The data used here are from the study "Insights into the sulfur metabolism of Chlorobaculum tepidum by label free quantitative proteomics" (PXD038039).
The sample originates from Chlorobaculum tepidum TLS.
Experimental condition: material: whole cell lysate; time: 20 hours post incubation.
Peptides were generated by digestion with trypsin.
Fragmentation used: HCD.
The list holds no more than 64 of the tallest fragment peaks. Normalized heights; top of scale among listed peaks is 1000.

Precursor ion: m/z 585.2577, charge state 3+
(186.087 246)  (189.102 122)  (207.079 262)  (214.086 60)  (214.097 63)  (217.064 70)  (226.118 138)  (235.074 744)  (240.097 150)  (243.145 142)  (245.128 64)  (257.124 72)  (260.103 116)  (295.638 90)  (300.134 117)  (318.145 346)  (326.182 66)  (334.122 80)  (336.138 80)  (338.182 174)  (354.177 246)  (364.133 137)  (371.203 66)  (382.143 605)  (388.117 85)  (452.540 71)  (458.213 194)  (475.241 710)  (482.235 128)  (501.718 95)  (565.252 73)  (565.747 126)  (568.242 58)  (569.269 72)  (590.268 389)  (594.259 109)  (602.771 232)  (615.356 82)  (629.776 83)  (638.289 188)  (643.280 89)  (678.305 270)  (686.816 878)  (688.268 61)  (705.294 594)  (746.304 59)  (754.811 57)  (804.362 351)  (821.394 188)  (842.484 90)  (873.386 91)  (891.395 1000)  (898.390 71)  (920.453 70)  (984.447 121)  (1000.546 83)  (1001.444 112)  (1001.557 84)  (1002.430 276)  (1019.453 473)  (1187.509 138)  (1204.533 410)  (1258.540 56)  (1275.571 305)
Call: M[Oxidation]SFPAGQQSVDDHYR
Confidence in the match: confident
Elemental formula: C74H108N22O26S
Precursor mass error: -0.7 ppm
Intensity explained: 82%
Protein match: Membrane protein insertase YidC (yidC, Q8KGG2)
Residues: 301-315
Fragment annotation:
(186.087 246)(int GQ)  (189.102 122)(none)  (207.079 262)(a2)  (214.086 60)(none)  (214.097 63)(none)  (217.064 70)(b2-H2O)  (226.118 138)(int PAG)  (235.074 744)(b2)  (240.097 150)(none)  (243.145 142)(none)  (245.128 64)(int FP)  (257.124 72)(int QQ)  (260.103 116)(none)  (295.638 90)(y4++)  (300.134 117)(none)  (318.145 346)(b3-CH4SO)  (326.182 66)(none)  (334.122 80)(none)  (336.138 80)(none)  (338.182 174)(y2)  (354.177 246)(int PAGQ)  (364.133 137)(b3-H2O)  (371.203 66)(none)  (382.143 605)(b3)  (388.117 85)(none)  (452.540 71)(none)  (458.213 194)(y3-NH3)  (475.241 710)(y3)  (482.235 128)(int PAGQQ)  (501.718 95)(y8-NH3++)  (565.252 73)(y9-H2O++)  (565.747 126)(y9-NH3++)  (568.242 58)(none)  (569.269 72)(int PAGQQS)  (590.268 389)(y4)  (594.259 109)(y10-NH3++)  (602.771 232)(y10++)  (615.356 82)(none)  (629.776 83)(y11-NH3++)  (638.289 188)(y11++)  (643.280 89)(none)  (678.305 270)(y12-NH3++)  (686.816 878)(y12++)  (688.268 61)(y5-NH3)  (705.294 594)(y5)  (746.304 59)(none)  (754.811 57)(none)  (804.362 351)(y6)  (821.394 188)(none)  (842.484 90)(none)  (873.386 91)(y7-H2O)  (891.395 1000)(y7)  (898.390 71)(none)  (920.453 70)(none)  (984.447 121)(none)  (1000.546 83)(none)  (1001.444 112)(y8-H2O)  (1001.557 84)(none)  (1002.430 276)(y8-NH3)  (1019.453 473)(y8)  (1187.509 138)(y10-NH3)  (1204.533 410)(y10)  (1258.540 56)(y11-NH3)  (1275.571 305)(y11)